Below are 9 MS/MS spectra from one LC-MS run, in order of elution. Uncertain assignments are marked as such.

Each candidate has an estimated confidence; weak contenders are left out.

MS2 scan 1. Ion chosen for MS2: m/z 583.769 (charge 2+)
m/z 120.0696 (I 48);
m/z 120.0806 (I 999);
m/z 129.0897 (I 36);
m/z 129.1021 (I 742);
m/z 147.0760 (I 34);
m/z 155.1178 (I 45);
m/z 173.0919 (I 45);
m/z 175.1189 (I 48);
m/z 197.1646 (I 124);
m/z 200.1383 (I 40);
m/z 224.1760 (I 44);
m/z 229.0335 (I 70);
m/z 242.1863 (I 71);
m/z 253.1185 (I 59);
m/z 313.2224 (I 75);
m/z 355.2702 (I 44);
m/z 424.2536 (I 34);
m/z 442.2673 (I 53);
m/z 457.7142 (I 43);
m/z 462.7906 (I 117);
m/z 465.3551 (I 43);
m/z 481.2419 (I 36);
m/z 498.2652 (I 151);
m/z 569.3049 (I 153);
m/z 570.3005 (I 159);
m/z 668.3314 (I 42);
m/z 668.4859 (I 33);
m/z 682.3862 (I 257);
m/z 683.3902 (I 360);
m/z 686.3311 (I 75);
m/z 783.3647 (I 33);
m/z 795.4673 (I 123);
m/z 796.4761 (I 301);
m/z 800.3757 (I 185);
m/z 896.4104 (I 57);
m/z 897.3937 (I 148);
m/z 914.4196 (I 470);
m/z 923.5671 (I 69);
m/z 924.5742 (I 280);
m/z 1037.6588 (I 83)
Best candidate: KAIEEN[Deamidated]NNFS 60%; alternatively KALEEN[Deamidated]NNFS 35%
Labelled peaks (top candidate):
mz,ion
120.08,imm F
914.42,b8
800.38,b7
897.39,b8-NH3
313.22,b3
686.33,b6
253.12,y2
896.41,b8-H2O
442.27,b4
457.71,b8 2+
668.33,b6-H2O
200.14,b2
424.25,b4-H2O

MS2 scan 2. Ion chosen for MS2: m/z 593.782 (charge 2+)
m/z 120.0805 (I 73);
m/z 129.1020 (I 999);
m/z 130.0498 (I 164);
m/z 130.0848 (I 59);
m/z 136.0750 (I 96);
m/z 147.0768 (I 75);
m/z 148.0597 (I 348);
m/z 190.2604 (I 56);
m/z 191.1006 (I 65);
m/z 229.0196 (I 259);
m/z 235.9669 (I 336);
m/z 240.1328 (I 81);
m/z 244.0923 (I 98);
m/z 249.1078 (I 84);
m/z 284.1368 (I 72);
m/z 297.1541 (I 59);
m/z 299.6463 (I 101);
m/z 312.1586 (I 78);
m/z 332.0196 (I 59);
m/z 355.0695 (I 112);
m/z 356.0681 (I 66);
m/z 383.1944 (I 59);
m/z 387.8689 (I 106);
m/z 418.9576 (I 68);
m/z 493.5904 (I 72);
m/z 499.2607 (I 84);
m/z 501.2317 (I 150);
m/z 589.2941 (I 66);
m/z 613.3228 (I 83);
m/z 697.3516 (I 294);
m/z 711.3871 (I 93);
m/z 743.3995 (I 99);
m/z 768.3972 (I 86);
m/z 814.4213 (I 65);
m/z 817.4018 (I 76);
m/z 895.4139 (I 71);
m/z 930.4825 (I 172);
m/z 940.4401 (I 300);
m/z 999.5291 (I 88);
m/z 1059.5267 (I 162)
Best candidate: KDE[Carbamidomethyl]APVADGVE 40%; alternatively KD[Carbamidomethyl]EAPVADGVE 30%
Labelled peaks (top candidate):
mz,ion
148.06,y1
940.44,b9
697.35,b6
130.05,y1-H2O
501.23,b4
299.65,b5 2+
244.09,int. ADG
768.40,b7
589.29,y6
383.19,int. PVAD

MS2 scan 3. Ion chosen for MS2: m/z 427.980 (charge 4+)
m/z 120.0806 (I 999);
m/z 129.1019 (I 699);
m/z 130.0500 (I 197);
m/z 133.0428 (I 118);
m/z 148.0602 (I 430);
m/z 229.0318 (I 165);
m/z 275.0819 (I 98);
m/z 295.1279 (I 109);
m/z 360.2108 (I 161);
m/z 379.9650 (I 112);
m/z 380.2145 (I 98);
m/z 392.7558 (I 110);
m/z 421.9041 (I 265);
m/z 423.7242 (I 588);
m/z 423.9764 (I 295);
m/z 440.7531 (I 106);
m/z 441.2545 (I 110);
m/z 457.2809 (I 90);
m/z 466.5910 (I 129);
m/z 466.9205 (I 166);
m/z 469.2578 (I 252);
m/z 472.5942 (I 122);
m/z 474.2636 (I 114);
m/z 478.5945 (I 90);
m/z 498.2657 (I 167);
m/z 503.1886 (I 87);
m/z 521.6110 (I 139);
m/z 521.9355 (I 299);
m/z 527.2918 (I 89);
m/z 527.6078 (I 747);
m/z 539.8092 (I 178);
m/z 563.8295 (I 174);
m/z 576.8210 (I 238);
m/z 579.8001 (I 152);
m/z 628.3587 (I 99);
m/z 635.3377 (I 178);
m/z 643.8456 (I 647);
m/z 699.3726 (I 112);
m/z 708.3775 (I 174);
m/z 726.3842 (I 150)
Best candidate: KC[Carbamidomethyl]GGIDKR[Dimethyl]TIEKFE 20%; alternatively KC[Carbamidomethyl]GGIDK[Dimethyl]RTIEKFE 15%
Labelled peaks (top candidate):
mz,ion
120.08,imm F
527.61,y13 3+
643.85,b11 2+
423.72,precursor-NH3 4+
148.06,y1
423.98,precursor-NH3 4+ isotope
130.05,y1-H2O
539.81,y8 2+
635.34,b11-NH3 2+
360.21,y8 3+
133.04,imm C(cam)
474.26,y12 3+
295.13,y2
275.08,int. C[Carbamidomethyl]GG

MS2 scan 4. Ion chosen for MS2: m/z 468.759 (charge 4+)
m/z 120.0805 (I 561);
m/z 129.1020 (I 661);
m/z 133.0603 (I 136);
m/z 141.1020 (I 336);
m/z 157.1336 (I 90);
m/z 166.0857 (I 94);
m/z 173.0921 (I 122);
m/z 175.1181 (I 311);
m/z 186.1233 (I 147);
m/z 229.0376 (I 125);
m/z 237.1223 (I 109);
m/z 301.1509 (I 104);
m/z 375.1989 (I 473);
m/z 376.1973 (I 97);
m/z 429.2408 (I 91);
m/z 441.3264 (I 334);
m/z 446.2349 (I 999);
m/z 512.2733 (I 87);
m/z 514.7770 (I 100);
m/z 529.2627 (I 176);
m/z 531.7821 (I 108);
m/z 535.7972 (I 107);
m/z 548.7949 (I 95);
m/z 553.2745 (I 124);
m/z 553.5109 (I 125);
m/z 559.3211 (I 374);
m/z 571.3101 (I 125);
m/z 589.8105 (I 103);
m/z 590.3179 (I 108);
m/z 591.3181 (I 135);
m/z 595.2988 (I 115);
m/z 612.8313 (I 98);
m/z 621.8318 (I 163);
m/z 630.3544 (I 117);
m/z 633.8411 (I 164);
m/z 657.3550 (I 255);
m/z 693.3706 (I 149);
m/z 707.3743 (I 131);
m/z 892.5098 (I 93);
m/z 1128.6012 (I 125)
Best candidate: KD[Carbamidomethyl]IDGKKDITAALAAER 30%; alternatively K[Carbamidomethyl]DIDGKKDITAALAAER 25%; alternatively [Carbamidomethyl]-KDIDGKKDITAALAAER 25%
Labelled peaks (top candidate):
mz,ion
446.23,y4
375.20,y3
559.32,y5
175.12,y1
657.36,b12 2+
529.26,b4
621.83,b11 2+
186.12,int. GK
571.31,y11-NH3 2+
173.09,int. TA
630.35,y6
535.80,b9 2+
301.15,b2
612.83,b11-H2O 2+

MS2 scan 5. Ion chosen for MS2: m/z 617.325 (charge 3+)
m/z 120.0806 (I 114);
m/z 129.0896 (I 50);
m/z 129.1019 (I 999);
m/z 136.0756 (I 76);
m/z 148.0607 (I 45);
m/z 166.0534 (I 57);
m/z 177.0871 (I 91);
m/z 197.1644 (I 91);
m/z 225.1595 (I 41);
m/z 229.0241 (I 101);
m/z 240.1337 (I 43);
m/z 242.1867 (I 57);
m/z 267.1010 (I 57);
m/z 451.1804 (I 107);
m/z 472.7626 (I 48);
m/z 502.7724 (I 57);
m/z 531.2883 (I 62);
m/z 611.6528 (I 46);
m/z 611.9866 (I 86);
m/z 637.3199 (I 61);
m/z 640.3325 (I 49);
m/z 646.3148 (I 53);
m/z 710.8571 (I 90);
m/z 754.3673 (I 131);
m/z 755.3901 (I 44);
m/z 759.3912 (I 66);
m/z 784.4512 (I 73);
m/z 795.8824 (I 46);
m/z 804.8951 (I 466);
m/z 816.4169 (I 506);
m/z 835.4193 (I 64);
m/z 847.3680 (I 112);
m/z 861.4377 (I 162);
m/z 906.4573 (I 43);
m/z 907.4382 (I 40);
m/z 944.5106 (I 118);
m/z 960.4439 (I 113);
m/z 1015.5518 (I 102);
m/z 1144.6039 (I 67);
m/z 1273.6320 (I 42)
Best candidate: KITSFEEAKGLDRINE 99%
Intensity explained: 54%
Labelled peaks:
mz,ion
816.42,y7
804.90,y14 2+
861.44,y15 2+
754.37,y13 2+
944.51,y8
120.08,imm F
1015.55,y9
710.86,y12 2+
611.99,precursor-NH3 3+ isotope
1144.60,y10
759.39,y6
835.42,b7
531.29,y4
637.32,y11 2+
242.19,b2
646.31,y5
472.76,y8 2+
795.88,y14-H2O 2+
611.65,precursor-NH3 3+
148.06,y1
906.46,b8
1273.63,y11
225.16,b2-NH3

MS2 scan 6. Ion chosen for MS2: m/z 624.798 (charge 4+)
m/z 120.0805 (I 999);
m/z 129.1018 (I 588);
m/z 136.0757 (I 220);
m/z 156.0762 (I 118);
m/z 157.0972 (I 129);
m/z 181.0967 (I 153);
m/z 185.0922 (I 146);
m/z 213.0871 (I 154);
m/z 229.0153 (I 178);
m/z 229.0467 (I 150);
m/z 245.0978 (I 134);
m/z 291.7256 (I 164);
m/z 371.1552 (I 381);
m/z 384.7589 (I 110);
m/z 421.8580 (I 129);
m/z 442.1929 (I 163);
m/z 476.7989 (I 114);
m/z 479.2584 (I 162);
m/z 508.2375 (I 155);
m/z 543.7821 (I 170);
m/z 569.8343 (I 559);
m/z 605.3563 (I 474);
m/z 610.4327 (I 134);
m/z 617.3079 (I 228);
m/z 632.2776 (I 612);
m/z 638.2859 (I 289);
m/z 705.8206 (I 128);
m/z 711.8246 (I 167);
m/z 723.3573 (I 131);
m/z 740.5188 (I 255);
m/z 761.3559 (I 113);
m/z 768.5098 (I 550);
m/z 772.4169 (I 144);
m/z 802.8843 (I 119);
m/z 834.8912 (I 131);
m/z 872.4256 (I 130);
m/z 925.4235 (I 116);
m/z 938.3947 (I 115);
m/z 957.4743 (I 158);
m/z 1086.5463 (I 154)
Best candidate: KLRFPAEDEFPDLSAH[Carbamidomethyl]NNHMA 15%; alternatively KLRFPAEDEFPDLSAHNNH[Carbamidomethyl]MA 15%
Labelled peaks (top candidate):
mz,ion
120.08,imm F
632.28,y11 2+
617.31,b10 2+
543.78,b9 2+
479.26,b8 2+
1086.55,b9
723.36,b12 2+
421.86,y11 3+
705.82,y12 2+
938.39,y8

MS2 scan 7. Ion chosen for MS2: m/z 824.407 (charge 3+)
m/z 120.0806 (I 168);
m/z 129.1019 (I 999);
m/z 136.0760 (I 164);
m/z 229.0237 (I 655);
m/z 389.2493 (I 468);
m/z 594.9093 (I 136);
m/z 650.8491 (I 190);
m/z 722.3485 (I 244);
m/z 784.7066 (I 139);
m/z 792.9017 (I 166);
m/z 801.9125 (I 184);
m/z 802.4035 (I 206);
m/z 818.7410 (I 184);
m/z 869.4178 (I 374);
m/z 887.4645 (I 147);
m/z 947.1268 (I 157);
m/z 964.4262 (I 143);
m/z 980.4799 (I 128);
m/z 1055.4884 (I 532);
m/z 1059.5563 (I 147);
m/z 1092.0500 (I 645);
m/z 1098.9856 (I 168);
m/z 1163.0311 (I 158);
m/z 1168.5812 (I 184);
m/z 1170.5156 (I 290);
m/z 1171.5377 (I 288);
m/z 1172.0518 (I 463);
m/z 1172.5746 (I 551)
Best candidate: KC[Carbamidomethyl]SVIRDSLLQDGEFSMDLRT picked at isotope +1 85%
Intensity explained: 37%
Labelled peaks:
mz,ion
1055.49,y9
389.25,y3
869.42,y7
1170.52,y10
1171.54,y20 2+
722.35,y6
650.85,b11 2+
120.08,imm F
792.90,b14-NH3 2+
1163.03,y20-NH3 2+
1059.56,b9

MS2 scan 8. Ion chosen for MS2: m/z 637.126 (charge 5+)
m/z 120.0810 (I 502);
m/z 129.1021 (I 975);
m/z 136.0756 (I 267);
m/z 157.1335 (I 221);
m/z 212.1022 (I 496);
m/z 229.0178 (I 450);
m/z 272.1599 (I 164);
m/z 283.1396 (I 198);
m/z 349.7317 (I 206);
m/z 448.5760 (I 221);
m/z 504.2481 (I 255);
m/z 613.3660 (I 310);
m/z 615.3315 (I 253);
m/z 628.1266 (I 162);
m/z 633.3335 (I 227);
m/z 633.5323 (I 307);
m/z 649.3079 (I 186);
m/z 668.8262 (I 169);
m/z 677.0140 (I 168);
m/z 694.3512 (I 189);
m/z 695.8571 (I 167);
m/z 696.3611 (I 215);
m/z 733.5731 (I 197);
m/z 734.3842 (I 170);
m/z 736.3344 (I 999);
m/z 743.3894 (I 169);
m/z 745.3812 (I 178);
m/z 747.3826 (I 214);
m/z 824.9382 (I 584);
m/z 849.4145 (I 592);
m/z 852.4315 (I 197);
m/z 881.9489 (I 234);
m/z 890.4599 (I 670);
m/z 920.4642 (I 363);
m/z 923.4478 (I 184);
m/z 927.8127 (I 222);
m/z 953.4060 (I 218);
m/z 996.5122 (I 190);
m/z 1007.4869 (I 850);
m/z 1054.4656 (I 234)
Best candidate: KKVADALTNAVAHVDDMPNALSALSDLH[Carbamidomethyl]AH 15%; alternatively KKVADALTNAVAHVDDMPNALSALSDLHAH[Carbamidomethyl] 15%; alternatively KKVADALTNAVAHVDDMPNALSALSD[Carbamidomethyl]LHAH 5%
Labelled peaks (top candidate):
mz,ion
736.33,y6
129.10,b2 2+
1007.49,y9
890.46,b17 2+
849.41,y7
824.94,b16 2+
212.10,int. PN
920.46,y8
613.37,b6
633.53,precursor-H2O 5+
504.25,y9 2+
881.95,b17-NH3 2+
283.14,int. PNA
649.31,y5
272.16,int. ALS

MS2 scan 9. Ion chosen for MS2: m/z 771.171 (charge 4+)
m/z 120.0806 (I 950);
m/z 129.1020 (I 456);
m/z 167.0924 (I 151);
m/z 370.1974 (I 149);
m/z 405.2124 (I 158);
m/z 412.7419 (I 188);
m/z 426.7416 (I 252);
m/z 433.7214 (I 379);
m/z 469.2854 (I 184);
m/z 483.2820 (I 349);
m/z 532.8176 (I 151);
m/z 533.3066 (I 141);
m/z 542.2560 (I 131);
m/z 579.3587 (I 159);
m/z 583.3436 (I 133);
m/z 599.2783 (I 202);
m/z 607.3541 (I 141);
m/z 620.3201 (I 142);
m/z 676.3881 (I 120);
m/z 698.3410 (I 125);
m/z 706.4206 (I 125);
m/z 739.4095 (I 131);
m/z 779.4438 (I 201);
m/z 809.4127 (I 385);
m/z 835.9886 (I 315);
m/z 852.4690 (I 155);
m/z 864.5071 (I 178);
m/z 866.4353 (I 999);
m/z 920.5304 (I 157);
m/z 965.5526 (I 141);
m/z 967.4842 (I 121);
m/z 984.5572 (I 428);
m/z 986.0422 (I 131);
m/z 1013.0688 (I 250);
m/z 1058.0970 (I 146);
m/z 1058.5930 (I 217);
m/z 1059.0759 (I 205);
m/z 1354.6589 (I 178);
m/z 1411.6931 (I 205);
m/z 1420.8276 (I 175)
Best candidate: KLLSHC[Carbamidomethyl]LLVTLAAHLPAEFTPAVH[Carbamidomethyl]ASLD 55%; alternatively KLLSHC[Carbamidomethyl]LLVTLAAHLPAEFTPAVHASLD[Carbamidomethyl] 15%
Labelled peaks (top candidate):
mz,ion
866.44,y8
120.08,imm F
984.56,b18 2+
433.72,y8 2+
483.28,b8 2+
835.99,b15 2+
426.74,b7 2+
1058.59,b19 2+ isotope
1411.69,y13
599.28,y5
779.44,b14 2+
1420.83,b13
579.36,b5
852.47,b7
532.82,b9 2+
370.20,b6 2+
1058.10,b19 2+
965.55,b8
583.34,b10 2+
739.41,b20 3+
698.34,y6
967.48,y9

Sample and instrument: The sample derives from Homo sapiens. Digestion was done with Lys-N. Spectra were acquired by HCD fragmentation; the instrument was Orbitrap Eclipse.